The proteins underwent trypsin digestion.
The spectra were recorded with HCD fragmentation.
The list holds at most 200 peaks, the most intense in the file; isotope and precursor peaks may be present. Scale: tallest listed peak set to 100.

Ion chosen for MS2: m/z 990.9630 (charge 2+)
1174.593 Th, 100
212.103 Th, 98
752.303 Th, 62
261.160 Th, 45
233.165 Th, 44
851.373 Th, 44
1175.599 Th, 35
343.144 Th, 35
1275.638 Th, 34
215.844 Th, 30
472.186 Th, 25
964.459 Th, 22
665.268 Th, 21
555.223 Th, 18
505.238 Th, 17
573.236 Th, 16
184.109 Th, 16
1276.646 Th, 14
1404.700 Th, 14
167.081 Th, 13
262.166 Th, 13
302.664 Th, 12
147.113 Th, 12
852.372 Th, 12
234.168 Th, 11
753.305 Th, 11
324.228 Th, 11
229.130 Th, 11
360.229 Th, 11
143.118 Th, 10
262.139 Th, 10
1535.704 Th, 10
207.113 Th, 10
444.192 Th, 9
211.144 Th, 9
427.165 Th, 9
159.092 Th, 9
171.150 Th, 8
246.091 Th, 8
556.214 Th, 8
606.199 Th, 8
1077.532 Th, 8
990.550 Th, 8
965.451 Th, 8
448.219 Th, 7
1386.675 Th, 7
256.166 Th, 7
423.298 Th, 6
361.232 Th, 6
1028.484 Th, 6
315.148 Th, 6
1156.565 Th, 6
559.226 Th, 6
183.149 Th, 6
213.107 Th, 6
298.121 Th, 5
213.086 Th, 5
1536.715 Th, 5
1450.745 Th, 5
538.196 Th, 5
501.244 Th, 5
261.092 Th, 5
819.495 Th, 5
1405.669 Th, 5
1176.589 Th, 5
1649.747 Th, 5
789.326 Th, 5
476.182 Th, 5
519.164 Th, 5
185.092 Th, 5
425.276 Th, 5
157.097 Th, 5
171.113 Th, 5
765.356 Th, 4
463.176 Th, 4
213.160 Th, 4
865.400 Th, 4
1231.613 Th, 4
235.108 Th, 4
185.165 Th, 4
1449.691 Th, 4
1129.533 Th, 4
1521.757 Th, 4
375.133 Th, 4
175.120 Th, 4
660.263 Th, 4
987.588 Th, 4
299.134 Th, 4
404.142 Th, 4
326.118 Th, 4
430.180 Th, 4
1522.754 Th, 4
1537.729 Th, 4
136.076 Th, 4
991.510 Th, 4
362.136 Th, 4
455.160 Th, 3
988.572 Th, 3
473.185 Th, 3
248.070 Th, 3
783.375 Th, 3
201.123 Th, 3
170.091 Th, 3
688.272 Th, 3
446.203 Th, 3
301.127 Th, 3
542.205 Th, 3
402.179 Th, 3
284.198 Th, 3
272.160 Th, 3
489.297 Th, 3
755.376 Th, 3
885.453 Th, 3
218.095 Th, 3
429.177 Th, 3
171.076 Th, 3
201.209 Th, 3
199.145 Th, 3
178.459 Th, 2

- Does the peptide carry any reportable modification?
  Yes. Modification list: carbamidomethylation on C13.

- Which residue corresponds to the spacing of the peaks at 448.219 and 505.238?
  The two peaks differ by 57.019; this matches glycine (G), residue mass 57.021.

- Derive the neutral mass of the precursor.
  Evaluating 2 × (m/z − 1.00728) gives 1979.911 Da.

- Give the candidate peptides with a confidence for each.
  {"FSPNMETPLIVSC[+57.0215]GWDK": "99%"}

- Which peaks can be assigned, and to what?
  y1+: 147.113
immonium W: 159.092
a2+: 207.113
b2+: 235.108
y2+: 262.139
int SPN: 299.134
int PLI: 324.228
int PNM: 343.144
int MET: 362.136
int NME: 375.133
int PLIV: 423.298
int TPLI: 425.276
b4-NH3+: 429.177
b4+: 446.203
y3+: 448.219
int PNME: 472.186
int NMET: 476.182
y4+: 505.238
int C[+57.0215]GWD: 519.164
b5-H2O+: 559.226
int PNMET: 573.236
y5+: 665.268
b6-H2O+: 688.272
y6+: 752.303
y6+ isotope: 753.305
b7-H2O+: 789.326
y7+: 851.373
y7+ isotope: 852.372
y15-NH3++: 865.400
y8+: 964.459
y9+: 1077.532
y10-H2O+: 1156.565
y10+: 1174.593
y10+ isotope: 1175.599
y11+: 1275.638
y11+ isotope: 1276.646
y12-H2O+: 1386.675
y12+: 1404.700
y13+: 1535.704
y13+ isotope: 1536.715
y13+ 2nd isotope: 1537.729
y14+: 1649.747